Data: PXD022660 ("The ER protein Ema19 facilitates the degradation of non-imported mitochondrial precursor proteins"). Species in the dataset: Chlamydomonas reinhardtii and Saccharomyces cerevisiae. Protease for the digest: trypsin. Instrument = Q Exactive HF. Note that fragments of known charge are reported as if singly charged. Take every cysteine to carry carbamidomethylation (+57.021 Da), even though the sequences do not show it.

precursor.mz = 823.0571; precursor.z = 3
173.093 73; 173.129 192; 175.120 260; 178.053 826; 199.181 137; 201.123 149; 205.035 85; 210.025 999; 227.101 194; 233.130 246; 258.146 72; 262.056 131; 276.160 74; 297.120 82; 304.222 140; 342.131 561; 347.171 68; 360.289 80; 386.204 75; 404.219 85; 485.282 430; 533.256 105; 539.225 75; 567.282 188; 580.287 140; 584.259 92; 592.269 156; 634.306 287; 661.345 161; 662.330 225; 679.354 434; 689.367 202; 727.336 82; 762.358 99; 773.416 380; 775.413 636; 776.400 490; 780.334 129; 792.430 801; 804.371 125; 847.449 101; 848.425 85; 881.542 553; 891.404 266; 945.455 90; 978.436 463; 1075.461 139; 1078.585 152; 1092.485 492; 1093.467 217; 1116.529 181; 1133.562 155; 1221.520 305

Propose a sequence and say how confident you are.
QSNLHVIPEDLENSEQTEQEK, probability 0.99

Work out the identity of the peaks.
792.430	b7
775.413	b7-NH3
342.131	int PED
1092.485	y9
978.436	y8
679.354	b6
1221.520	y10
634.306	y5
891.404	y7
662.330	b6-NH3
227.101	int PE
567.282	b10²⁺
1116.529	b10-NH3
661.345	b6-H2O
1133.562	b10
580.287	b5
1075.461	y9-NH3
533.256	y4
762.358	y6
584.259	int PEDLE
404.219	y3
386.204	y3-H2O
276.160	y2
258.146	y2-H2O

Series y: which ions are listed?
y2, y3, y4, y5, y6, y7, y8, y9 and y10.

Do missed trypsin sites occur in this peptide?
No.